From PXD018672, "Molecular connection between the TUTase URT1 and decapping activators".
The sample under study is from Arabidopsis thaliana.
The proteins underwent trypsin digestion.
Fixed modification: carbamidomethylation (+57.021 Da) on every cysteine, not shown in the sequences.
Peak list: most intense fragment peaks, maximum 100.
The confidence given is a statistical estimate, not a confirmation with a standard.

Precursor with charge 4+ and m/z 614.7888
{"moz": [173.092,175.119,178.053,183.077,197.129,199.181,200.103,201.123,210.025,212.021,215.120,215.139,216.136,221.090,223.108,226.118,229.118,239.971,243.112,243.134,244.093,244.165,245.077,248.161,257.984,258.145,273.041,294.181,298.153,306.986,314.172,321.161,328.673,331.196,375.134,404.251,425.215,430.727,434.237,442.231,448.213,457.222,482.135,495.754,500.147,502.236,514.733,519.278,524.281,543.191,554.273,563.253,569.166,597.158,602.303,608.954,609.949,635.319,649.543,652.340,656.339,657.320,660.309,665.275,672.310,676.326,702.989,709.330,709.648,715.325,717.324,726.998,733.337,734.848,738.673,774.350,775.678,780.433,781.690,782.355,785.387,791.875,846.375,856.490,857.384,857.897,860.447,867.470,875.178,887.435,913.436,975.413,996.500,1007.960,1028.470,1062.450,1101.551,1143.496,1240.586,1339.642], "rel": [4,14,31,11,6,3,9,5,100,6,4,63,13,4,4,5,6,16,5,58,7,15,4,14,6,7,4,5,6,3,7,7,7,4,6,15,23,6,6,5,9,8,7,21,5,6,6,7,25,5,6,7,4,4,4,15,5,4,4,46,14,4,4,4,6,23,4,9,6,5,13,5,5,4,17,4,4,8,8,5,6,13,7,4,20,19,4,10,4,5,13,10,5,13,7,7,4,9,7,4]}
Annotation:
m/z 248.16: y2 +TK
m/z 404.25: y4 +GV
m/z 519.28: y5 +D
m/z 656.34: y6 +H
m/z 328.67: y6²⁺
m/z 785.39: y7 +E
m/z 913.44: y9 +GA
m/z 457.22: y9²⁺
m/z 1028.47: y10 +D
m/z 514.73: y10²⁺
m/z 1143.50: y11 +D
m/z 1007.96: y19²⁺
m/z 672.31: y19³⁺
m/z 738.67: y21³⁺ +AQ
m/z 781.69: y22³⁺ +E
m/z 243.13: b2 +LE
m/z 314.17: b3 +A
m/z 442.23: b4 +Q
m/z 448.21: y9-H2O²⁺
m/z 215.14: a2
m/z 244.09: int DGA
m/z 258.15: int GVT
Proposed sequence: LEAQGGKEGKEWDDGAEHDGVTK - 0.99
Monoisotopic mass: 2455.1252 Da; Precursor error: +0.4 ppm; Matched intensity: 29%; Backbone bonds with an ion: 12 of 22; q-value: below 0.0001; Measured neutral mass: 2455.126 Da